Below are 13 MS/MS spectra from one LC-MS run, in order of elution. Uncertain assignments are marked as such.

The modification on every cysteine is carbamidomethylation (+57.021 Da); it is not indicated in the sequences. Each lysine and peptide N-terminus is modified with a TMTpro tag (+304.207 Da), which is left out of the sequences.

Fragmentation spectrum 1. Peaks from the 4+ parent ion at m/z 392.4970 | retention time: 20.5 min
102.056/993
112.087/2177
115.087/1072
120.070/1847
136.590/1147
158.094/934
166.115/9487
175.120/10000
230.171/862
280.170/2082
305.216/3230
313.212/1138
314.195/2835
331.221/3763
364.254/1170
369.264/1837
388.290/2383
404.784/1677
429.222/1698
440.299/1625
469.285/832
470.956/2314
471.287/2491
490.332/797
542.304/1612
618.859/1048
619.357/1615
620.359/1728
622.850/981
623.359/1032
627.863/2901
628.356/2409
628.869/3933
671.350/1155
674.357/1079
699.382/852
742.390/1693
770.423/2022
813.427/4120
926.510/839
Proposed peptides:
1) KAAELDRR [secure]
Intensity explained: 60%
Cleavages seen: 6 of 7
Stretches of unproven order: L5-D6
What each peak is:
y1	175.120
y2 2+	166.115
y7-NH3	813.427
y2	331.221
tag ion	305.216
y2-NH3	314.195
imm(R-NH3)	112.087
y4 2+	280.170
b1 2+	369.264
y3-NH3	429.222
y6-NH3	742.390
b2 2+	404.784
b3 2+	440.299
y4-NH3	542.304
y5-NH3	671.350
y2-H2O	313.212
imm(E)	102.056
y1-NH3	158.094

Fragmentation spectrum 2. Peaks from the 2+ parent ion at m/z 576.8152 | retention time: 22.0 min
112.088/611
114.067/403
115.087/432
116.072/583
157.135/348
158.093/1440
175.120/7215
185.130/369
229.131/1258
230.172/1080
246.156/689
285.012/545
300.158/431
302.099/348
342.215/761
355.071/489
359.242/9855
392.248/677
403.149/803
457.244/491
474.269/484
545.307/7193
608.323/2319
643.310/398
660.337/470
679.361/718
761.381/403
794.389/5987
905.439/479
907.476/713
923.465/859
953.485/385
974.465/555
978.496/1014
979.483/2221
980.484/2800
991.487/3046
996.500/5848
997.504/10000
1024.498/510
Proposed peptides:
1) STDADLAR [secure]
Intensity explained: 58%
Cleavages seen: 7 of 7
Stretches of unproven order: none
What each peak is:
y3	359.242
y1	175.120
y5	545.307
b5	794.389
b3	608.323
y1-NH3	158.093
y2-NH3	229.131
internal TDAD	403.149
y3-NH3	342.215
b4	679.361
b6	907.476
y2	246.156
b1	392.248
imm(R-NH3)	112.088
y4-NH3	457.244
y4	474.269
y6	660.337
internal ADL	300.158
y7	761.381
y6-NH3	643.310
internal LA	185.130
internal LA-CO	157.135
internal DAD	302.099

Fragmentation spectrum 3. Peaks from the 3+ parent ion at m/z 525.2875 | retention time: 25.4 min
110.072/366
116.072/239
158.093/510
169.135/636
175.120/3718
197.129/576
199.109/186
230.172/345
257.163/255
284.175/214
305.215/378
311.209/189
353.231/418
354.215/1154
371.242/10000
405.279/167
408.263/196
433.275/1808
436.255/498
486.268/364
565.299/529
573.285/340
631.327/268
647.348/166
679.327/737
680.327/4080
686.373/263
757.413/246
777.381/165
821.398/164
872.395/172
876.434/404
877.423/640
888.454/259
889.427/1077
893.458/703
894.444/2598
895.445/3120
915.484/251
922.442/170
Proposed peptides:
1) QPEGTALNHFR [secure]
Intensity explained: 20%
Cleavages seen: 5 of 10
Stretches of unproven order: P2-E3, G4-T5, L7-F10
What each peak is:
y1	175.120
b1	433.275
y1-NH3	158.093
tag ion	305.215
imm(H)	110.072
y5	686.373
y8	915.484
y6	757.413
a1	405.279

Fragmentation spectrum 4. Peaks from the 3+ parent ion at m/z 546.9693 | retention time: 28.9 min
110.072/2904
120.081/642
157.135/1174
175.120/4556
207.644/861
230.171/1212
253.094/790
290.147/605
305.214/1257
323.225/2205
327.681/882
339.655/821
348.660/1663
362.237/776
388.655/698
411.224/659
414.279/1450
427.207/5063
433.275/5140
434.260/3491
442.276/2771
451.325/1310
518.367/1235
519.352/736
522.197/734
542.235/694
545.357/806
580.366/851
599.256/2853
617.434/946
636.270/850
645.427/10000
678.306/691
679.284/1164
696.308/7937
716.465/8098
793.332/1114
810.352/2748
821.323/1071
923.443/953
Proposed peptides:
1) GALVAINPGDHDR [secure]
Intensity explained: 74%
Cleavages seen: 11 of 12
Stretches of unproven order: L3-V4
What each peak is:
b4	645.427
b5	716.465
y6	696.308
b2	433.275
y3	427.207
y1	175.120
imm(H)	110.072
y5	599.256
y7	810.352
y6 2+	348.660
tag ion	305.214
a3	518.367
y6-NH3	679.284
y7-NH3	793.332
y8	923.443
a4	617.434
y6-H2O 2+	339.655
internal DH	253.094
b1	362.237
internal PGDHD	522.197
y4	542.235
y2	290.147

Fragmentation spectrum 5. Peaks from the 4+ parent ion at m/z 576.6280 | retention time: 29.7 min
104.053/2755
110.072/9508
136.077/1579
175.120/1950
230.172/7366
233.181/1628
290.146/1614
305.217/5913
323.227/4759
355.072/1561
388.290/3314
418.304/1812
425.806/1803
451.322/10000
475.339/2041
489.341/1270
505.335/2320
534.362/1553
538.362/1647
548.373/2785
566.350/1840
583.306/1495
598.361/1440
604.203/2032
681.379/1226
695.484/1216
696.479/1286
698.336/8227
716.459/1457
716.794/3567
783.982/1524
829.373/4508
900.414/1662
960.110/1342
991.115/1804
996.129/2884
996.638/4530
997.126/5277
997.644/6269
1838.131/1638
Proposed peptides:
1) KLVLQKDDK [secure]
Intensity explained: 19%
Cleavages seen: 5 of 8
Stretches of unproven order: K1-L2, L4-K6
What each peak is:
y1	451.322
tag ion	305.217
b3 2+	475.339
y2	566.350
b2 2+	425.806
y3	681.379

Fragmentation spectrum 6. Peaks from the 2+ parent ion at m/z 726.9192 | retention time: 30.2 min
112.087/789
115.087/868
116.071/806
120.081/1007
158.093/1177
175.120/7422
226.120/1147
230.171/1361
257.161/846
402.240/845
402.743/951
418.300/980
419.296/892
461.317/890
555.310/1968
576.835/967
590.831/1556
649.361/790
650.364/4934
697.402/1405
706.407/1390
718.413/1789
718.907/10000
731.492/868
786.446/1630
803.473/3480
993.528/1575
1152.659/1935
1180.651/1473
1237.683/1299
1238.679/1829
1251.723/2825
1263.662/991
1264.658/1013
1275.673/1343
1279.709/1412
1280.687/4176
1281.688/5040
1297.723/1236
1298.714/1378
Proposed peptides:
1) RLNDFASAVR [probable]
Intensity explained: 31%
Cleavages seen: 3 of 9
Stretches of unproven order: L2-D4, F5-V9
What each peak is:
y1	175.120
y6	650.364
b4	803.473
prec-NH3 2+	718.413
b4-NH3	786.446
y1-NH3	158.093
imm(F)	120.081
b1	461.317
y2-NH3	257.161
imm(R-NH3)	112.087

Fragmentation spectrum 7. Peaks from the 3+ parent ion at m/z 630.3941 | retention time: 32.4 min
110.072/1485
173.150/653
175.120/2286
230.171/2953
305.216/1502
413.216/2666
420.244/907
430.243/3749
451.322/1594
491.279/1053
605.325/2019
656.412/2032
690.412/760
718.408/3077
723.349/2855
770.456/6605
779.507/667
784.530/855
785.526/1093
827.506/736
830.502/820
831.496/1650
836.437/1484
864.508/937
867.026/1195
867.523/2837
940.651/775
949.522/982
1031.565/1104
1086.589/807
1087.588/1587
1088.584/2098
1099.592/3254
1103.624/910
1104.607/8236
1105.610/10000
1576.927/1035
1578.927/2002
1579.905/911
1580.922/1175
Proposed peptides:
1) DSTDLLGKK [probable]
Intensity explained: 12%
Cleavages seen: 5 of 8
Stretches of unproven order: S2-D4, G7-K8
What each peak is:
b4	723.349
y1	451.322
tag ion	305.216
b5	836.437
b6	949.522
b1	420.244
y3	940.651
Looks chimeric with: ADNLIPGTR, charge 2, m/z 630.87; its peaks: y1 175.120, y4 430.243, b2 491.279, b3 605.325, y6 656.412, b4 718.408, y7 770.456, b5 831.496

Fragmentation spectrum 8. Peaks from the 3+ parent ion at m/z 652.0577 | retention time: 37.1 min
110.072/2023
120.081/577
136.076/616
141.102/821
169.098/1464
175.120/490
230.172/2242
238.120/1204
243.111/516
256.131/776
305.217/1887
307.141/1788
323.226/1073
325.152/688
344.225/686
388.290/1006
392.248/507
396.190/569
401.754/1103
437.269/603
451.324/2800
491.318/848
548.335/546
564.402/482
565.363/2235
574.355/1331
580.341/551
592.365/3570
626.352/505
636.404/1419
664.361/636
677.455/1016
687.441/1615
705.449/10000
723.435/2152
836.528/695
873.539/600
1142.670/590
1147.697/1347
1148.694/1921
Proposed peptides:
1) SVTLPASSALSANK [secure]
Intensity explained: 64%
Cleavages seen: 10 of 13
Stretches of unproven order: P5-A6, S7-A9
What each peak is:
b4	705.449
b3	592.365
y1	451.324
y2	565.363
y4	723.435
tag ion	305.217
b4-H2O	687.441
internal PA	169.098
y3	636.404
b3-H2O	574.355
internal PAS-H2O	238.120
a4	677.455
b2	491.318
internal PA-CO	141.102
internal PAS	256.131
y5	836.528
b6	873.539
y2-NH3	548.335
b1	392.248

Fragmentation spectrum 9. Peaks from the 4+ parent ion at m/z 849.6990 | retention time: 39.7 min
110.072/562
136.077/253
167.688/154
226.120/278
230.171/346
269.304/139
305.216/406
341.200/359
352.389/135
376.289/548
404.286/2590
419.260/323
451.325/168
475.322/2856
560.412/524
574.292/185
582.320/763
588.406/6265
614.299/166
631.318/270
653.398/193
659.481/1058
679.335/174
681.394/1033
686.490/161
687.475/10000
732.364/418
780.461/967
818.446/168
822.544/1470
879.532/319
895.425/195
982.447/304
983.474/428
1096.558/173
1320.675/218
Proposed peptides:
1) NYVVVLSDGPALHPAHTPQISYTGPSASGR [probable]
Intensity explained: 19%
Cleavages seen: 11 of 29
Stretches of unproven order: L6-T17, P18-I20, P25-R30
What each peak is:
b3	681.394
b4	780.461
b2	582.320
imm(H)	110.072
y8	732.364
tag ion	305.216
b1	419.260
b5	879.532
y10	982.447
y7	631.318
imm(Y)	136.077
y13	1320.675
y9	895.425
a3	653.398
y6	574.292
y7-NH3	614.299

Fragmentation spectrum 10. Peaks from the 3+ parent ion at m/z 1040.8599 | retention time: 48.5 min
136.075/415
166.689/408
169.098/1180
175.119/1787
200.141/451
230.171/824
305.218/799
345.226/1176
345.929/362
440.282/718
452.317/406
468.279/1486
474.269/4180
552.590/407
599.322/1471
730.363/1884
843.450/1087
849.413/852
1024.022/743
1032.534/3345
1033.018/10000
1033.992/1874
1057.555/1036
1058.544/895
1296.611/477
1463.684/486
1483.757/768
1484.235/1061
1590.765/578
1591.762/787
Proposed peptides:
1) YMMIVDPAISSAGPAGSYRPYDEGLR [probable]
Intensity explained: 47%
Cleavages seen: 9 of 25
Stretches of unproven order: V5-D6, P7-R19, P20-D22, G24-L25
What each peak is:
y4	474.269
b3	730.363
y1	175.119
b1	468.279
b2	599.322
internal PA	169.098
y3	345.226
b4	843.450
b6	1057.555
y7	849.413
tag ion	305.218
y15-NH3	1591.762
a1	440.282
y15-H2O	1590.765
y13-NH3	1463.684
imm(Y)	136.075

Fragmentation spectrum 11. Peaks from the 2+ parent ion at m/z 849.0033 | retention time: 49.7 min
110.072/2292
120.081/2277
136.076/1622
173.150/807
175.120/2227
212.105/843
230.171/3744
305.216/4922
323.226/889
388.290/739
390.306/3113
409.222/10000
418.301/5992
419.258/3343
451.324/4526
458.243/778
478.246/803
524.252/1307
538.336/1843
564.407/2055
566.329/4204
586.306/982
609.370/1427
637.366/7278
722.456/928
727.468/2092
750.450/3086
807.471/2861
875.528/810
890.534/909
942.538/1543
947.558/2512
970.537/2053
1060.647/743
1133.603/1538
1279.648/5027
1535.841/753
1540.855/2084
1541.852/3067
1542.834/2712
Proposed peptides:
1) NFAIGYYLK [secure]
Intensity explained: 51%
Cleavages seen: 8 of 8
Stretches of unproven order: none
What each peak is:
b3	637.366
tag ion	305.216
y1	451.324
b2	566.329
b1	419.258
b4	750.450
b5	807.471
y5	947.558
imm(F)	120.081
y3	727.468
y2	564.407
b6	970.537
a2	538.336
imm(Y)	136.076
a6	942.538
b7	1133.603
a3	609.370
a4	722.456
y4	890.534
y6	1060.647

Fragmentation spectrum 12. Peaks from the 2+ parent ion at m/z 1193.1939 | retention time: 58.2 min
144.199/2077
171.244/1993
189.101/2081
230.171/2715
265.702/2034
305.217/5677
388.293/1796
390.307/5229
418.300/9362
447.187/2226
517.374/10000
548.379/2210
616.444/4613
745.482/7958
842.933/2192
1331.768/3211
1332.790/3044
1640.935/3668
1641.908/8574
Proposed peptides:
1) IVVEPPDAASFTVVLLAPSR [probable]
Intensity explained: 62%
Cleavages seen: 5 of 19
Stretches of unproven order: P5-D7, A8-R20
What each peak is:
b2	517.374
b1	418.300
b4	745.482
tag ion	305.217
a1	390.307
b3	616.444
y16	1640.935
y13	1331.768

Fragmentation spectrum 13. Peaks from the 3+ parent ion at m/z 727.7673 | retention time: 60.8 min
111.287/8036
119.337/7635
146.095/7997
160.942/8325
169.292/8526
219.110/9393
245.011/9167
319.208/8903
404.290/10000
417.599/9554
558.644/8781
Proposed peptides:
1) VELDTKSYWK [uncertain]
What each peak is:
b1	404.290
y2 2+	319.208

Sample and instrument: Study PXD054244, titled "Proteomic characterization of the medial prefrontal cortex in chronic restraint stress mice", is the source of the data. The specimen is from Mus musculus. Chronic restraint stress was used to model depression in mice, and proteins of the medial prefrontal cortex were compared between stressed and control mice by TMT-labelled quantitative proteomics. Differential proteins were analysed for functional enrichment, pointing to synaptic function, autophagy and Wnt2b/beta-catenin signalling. Sample details: material: medial prefrontal cortex. Enzyme used for proteolysis: trypsin. Instrument used: Orbitrap Fusion Lumos.